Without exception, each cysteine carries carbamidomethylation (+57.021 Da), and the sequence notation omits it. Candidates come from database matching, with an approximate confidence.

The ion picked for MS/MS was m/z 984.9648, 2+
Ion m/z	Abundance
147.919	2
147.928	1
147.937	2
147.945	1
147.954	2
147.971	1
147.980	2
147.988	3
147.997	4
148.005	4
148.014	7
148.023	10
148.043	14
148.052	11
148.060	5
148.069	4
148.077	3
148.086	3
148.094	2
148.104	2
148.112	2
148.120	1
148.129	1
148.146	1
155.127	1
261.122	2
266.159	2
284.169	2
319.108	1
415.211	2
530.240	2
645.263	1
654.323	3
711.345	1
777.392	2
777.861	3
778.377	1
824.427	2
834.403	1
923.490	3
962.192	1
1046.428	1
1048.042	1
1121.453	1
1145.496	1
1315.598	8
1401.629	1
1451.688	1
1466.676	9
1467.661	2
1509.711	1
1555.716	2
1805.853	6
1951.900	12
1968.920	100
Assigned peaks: y1 155.127 | b2 261.122 | y2-H2O 266.159 | y2 284.169 | y3 415.211 | y4 530.240 | y5 645.263 | b11-NH3++ 654.323 | b12-H2O++ 711.345 | b13++ 777.861 | b8 923.490 | y8 1046.428 | y12 1466.676 | y15 1805.853 | precursor 1968.920
Proposed peptides: {"YPIEHGIITNWDDMEK[Label:13C(6)15N(2)]": "90%"}
Elemental formula: C82[13C]6H129N19[15N]2O28S | Share of listed intensity explained: 52% | Bond coverage: 9 of 15 | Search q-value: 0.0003 | Residues whose order the peaks leave open: I3-E4, H5-I8, T9-W11

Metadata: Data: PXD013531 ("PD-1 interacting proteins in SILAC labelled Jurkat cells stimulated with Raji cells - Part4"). Organism of origin: Homo sapiens. Jurkat-PD-1-OST cells mixed with SILAC heavy (Lys8/Arg10) Raji cells plus SEE, lysed in n-dodecyl-β-maltoside, Strep-Tactin affinity purification, trypsin digestion; Orbitrap Fusion Lumos HCD data-dependent acquisition. Conditions of this sample: strain: Jurkat T cells with heavy-labelled Raji B cells; material: PD-1-OST affinity-purified complexes from cell lysate; extract: Strep-Tactin affinity purification. The sample was digested using trypsin. Spectra were acquired on Orbitrap Fusion Lumos. Fragment m/z values are singly charged equivalents where a charge could be assigned, and as recorded otherwise.